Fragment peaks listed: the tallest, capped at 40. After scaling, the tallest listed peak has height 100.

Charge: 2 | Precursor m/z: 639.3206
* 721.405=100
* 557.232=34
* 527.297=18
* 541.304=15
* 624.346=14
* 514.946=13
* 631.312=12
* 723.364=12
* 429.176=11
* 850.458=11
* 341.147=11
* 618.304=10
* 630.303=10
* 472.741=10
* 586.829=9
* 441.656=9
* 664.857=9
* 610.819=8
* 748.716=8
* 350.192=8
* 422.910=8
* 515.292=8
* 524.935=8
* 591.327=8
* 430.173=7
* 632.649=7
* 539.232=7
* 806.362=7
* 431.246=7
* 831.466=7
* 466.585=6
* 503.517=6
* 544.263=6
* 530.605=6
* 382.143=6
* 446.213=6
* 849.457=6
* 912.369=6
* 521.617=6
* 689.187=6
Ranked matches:
  GGGAGEQPPPPSAR - 0.90
Formula: C53H84N18O19 | Error: +8.3 ppm | Order not fixed by the main ion series: G1-E6, P10-R14
What each peak is:
* 429.176 = b6+
* 527.297 = y5+
* 557.232 = b7+
* 624.346 = y6+
* 630.303 = prec-H2O++
* 721.405 = y7+
* 849.457 = y8+

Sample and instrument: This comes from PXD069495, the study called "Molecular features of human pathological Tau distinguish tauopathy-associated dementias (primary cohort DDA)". Sample: Homo sapiens. Sample conditions: material: cerebral cortex; clinical group: chronic traumatic encephalopathy; extract: sarkosyl-insoluble fraction. Cleavage enzyme: trypsin. MS used: timsTOF Pro.